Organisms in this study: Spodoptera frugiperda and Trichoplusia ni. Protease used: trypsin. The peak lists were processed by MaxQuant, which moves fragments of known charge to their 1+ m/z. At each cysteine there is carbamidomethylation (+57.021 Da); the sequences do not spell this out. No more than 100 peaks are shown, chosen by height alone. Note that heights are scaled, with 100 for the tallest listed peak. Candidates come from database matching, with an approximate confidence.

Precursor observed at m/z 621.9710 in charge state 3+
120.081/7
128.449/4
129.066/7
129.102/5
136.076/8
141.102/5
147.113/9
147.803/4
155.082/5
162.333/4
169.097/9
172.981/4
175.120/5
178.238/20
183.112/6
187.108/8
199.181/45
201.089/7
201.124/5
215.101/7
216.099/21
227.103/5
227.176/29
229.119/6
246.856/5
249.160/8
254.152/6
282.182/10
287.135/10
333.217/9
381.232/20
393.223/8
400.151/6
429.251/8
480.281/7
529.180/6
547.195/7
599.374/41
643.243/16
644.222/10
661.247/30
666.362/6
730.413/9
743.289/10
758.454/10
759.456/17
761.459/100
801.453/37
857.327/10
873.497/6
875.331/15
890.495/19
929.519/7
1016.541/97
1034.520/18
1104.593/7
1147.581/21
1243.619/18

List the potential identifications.
1) QSSDENVDVEPALFSVK (99%)

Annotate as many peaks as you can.
y1 147.11
y3 333.22
y4 480.28
y7 761.46
y7²⁺ 381.23
y8 890.50
y10 1104.59
b2 216.10
b5 547.20
b6 661.25
b8 875.33
y1-H2O 129.10
b4-H2O 400.15
b5-H2O 529.18
b6-H2O 643.24
b6-NH3 644.22
b7-NH3 743.29
b8-H2O 857.33
int(PAL) 282.18
int(PALF) 429.25
imm. F 120.08

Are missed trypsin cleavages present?
None were missed.

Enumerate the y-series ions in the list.
y1, y3, y4, y7, y8 and y10.

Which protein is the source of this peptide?
DNA repair protein complementing XP-C cells homolog (LOC113508369, A0A7E5X1V4, Trichoplusia ni), residues 79 to 95.

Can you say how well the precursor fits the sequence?
Calculated m/z: 621.9705; error: +0.7 ppm.